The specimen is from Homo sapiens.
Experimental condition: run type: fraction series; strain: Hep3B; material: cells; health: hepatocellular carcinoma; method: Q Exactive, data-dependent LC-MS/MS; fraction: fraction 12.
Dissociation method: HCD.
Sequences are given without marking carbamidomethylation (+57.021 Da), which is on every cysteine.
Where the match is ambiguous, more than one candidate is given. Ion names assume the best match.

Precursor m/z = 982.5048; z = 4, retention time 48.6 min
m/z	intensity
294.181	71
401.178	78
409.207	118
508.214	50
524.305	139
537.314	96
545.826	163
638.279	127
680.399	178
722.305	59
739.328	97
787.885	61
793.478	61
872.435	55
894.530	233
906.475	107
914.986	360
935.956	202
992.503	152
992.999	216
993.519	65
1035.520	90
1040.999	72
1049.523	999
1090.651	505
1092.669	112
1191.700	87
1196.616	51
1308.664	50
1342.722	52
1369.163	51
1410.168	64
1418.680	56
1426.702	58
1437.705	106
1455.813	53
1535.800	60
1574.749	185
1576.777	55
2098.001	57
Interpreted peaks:
294.181 → int. PPV
401.178 → b3
409.207 → int. PPVD
524.305 → y4
537.314 → y10-NH3^2
545.826 → y10^2
638.279 → int. PPVDND
680.399 → y6
787.885 → b13^2
793.478 → y7
894.530 → y8
906.475 → y25^3
914.986 → y17^2
935.956 → b16^2
992.503 → b17^2
992.999 → b17^2 isotope
1040.999 → b18-NH3^2
1049.523 → b18^2
1090.651 → y10
1191.700 → y11
1308.664 → b11
1410.168 → b25-NH3^2
1418.680 → b25^2
1437.705 → b12
1535.800 → y14
1574.749 → b13
Putative peptide: REDYFGITNLVEHPAQLNPPVDNDTPVTLGVYLTK picked at isotope +1
Posterior probability: 0.90
PTMs: none; Calculated monoisotopic mass: 3924.9898 Da; Matched intensity: 83%; Cleavages seen: 15 of 34; Protein's organism: Homo sapiens; Precursor neutral mass: 3925.990 Da (M+1 peak)